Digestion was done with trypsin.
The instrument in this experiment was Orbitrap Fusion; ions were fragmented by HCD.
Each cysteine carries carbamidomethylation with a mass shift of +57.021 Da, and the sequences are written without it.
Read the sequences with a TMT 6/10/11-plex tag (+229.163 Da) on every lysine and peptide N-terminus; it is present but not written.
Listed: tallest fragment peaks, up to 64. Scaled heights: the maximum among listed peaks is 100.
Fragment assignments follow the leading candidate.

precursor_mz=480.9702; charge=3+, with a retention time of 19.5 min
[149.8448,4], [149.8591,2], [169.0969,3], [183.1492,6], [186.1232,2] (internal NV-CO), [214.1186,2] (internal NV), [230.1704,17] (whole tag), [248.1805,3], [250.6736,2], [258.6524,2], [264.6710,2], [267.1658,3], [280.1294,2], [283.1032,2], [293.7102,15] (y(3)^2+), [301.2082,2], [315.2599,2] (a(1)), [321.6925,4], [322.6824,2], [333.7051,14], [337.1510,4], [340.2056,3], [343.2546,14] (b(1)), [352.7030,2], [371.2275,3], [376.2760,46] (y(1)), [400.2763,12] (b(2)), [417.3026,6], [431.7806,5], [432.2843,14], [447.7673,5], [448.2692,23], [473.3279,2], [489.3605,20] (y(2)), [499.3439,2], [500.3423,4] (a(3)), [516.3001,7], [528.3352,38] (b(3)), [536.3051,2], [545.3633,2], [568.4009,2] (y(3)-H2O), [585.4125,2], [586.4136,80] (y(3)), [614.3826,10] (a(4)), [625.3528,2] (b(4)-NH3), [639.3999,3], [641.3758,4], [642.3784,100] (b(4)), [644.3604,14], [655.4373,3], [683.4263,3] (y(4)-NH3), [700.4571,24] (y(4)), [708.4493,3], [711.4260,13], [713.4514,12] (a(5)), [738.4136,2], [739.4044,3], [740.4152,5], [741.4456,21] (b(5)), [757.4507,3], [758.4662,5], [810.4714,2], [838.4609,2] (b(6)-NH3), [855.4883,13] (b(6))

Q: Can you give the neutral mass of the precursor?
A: Neutral mass: 1439.889 Da; formula: (m/z − 1.00728) × 3.

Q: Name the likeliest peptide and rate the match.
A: IGQNVNPIK (almost certain, 99%)

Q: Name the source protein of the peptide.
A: Photosystem I reaction center subunit II, chloroplastic (psaD, Q39615), residues 175 to 183.

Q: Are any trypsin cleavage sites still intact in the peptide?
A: No, none.

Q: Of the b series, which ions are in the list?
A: b1, b2, b3, b4, b5 and b6.

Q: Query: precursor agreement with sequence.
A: The error is +1.5 ppm, given a calculated m/z of 480.9695.